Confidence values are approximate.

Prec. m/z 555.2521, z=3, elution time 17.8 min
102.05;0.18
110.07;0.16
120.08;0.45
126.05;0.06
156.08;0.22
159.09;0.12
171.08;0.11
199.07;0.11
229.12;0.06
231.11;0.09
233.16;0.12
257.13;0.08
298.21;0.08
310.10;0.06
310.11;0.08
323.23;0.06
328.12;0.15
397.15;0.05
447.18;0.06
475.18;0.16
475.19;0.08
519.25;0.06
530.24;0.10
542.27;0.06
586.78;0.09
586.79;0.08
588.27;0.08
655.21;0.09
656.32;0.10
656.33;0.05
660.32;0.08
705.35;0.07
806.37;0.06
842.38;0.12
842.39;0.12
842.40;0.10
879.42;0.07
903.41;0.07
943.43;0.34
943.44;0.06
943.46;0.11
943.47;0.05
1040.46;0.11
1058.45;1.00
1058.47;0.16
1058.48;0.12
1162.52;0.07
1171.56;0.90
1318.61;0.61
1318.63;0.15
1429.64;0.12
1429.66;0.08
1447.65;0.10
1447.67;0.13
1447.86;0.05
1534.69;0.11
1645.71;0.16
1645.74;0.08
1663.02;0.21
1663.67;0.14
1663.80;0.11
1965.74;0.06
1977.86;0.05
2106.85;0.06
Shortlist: {"ESEFLDTWNRETH": 0.99}
Molecular formula: C72H102N20O26; Precursor error: +4.2 ppm; Intensity explained: 47%; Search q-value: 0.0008; Neutral mass: 1662.734 Da
Peak labels:
  102.05 a1
  110.07 immonium H
  120.08 immonium F
  156.08 y1
  159.09 immonium W
  199.07 b2-H2O
  229.12 int. LD
  257.13 y2
  328.12 b3-H2O
  475.18 b4-H2O
  542.27 y4
  588.27 b5-H2O
  656.32 y5
  842.39 y6
  943.44 y7
  1040.46 y8-H2O
  1058.47 y8
  1171.56 y9
  1318.61 y10
  1429.66 y11-H2O
  1447.67 y11
  1534.69 y12

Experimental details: The sample was taken from Homo sapiens. Sample conditions: run type: fraction series; strain: IHW09061; material: HLA-homozygous B lymphoblastoid cells; medium: RPMI with 15% fetal bovine serum and sodium pyruvate; extract: HLA-DQ-bound peptides (SPVL3 antibody affinity eluate); fraction: RP-HPLC fraction 21. The peptides under study were measured in the absence of a protease digestion step. What were the spectra measured on? TripleTOF 5600.